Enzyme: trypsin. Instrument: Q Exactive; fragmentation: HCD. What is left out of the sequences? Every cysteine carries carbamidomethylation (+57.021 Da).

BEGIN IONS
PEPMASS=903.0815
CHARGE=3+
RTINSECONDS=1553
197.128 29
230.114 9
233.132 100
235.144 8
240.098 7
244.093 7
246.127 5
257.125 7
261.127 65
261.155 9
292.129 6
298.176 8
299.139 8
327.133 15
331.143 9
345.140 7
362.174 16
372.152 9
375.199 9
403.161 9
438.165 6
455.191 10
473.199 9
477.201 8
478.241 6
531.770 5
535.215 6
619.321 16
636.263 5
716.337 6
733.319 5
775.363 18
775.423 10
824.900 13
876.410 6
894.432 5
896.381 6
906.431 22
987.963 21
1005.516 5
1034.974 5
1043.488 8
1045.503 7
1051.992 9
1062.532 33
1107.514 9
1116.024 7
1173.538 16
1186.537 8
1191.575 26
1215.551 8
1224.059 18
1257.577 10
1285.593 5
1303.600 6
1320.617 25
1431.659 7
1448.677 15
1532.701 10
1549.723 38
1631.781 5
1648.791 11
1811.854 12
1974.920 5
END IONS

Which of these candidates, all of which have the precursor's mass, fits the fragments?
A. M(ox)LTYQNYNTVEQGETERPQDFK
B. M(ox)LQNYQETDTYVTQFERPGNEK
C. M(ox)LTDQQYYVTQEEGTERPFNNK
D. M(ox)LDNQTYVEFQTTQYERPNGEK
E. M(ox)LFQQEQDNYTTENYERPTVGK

C. How many b and y ions match? 4 for A, 2 for B, 26 for C, 3 for D and 2 for E.

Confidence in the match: very strong, 99%
Assignments: 197.128: b2-CH4SO, 230.114: int(TQ), 233.132: a2, 244.093: int(DQ), 257.125: int(QQ), 261.127: b2, 261.155: y2, 292.129: int(QY), 298.176: b3-CH4SO, 299.139: int(YY-CO), 327.133: int(YY), 345.140: int(TDQ), 362.174: b3, 372.152: int(DQQ), 375.199: y3, 455.191: int(QYY), 473.199: int(TDQQ), 477.201: b4, 531.770: y9 2+, 535.215: int(DQQY), 619.321: y5, 733.319: b6, 775.363: y13 2+, 775.423: y6, 824.900: y14 2+, 896.381: b7, 906.431: y15 2+, 987.963: y16 2+, 1005.516: y8, 1043.488: y17-NH3 2+, 1045.503: y9-NH3, 1051.992: y17 2+, 1062.532: y9, 1107.514: y18-NH3 2+, 1116.024: y18 2+, 1173.538: y19 2+, 1191.575: y10, 1303.600: y11-NH3, 1320.617: y11, 1431.659: y12-NH3, 1448.677: y12, 1532.701: y13-NH3, 1549.723: y13, 1648.791: y14, 1811.854: y15, 1974.920: y16